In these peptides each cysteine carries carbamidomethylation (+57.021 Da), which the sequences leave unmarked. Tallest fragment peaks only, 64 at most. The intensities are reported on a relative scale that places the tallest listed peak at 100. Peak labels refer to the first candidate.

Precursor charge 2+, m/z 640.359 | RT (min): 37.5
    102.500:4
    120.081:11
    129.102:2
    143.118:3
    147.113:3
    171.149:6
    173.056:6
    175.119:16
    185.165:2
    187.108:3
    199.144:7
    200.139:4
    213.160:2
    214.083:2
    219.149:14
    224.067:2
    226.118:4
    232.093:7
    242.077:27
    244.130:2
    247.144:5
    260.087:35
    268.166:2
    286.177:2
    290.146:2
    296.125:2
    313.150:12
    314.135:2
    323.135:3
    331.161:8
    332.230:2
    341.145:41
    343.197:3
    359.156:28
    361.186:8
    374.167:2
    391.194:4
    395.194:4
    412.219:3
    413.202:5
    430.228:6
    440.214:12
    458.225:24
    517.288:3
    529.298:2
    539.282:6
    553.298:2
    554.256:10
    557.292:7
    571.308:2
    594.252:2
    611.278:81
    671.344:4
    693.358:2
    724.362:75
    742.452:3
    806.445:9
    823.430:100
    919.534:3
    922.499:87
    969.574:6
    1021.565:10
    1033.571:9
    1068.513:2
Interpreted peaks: {"y1": 147.113, "y3": 332.230, "y6": 693.358, "y7": 806.445, "y8": 919.534, "y9": 1033.571, "y9++": 517.288, "b2": 247.144, "b3": 361.186, "y1-H2O": 129.102, "y4-NH3": 430.228, "y5-NH3": 529.298, "y9-CH4SO": 969.574, "a2": 219.149, "imm(F)": 120.081}
Proposed sequence: FVNILM(ox)VDGKK (confidence 0.90)
Theoretical neutral mass: 1278.7006 Da
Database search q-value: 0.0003
Observed mass: 1278.703 Da
Order not fixed by the main ion series: F1-V2, M6-D8, G9-K10
Further peaks fit a co-eluting peptide: DGSVVVLGYTDR (2+), giving b2 173.056, y1 175.119, b3 260.087, y2 290.146, b4 359.156, y3 391.194, b5 458.225, y4 554.256, b6 557.292, y5 611.278, y6 724.362, y7 823.430, y8 922.499, y9 1021.565

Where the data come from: The sample was digested using trypsin. The measurements used Orbitrap Exploris 480 as the mass spectrometer and HCD for fragmentation.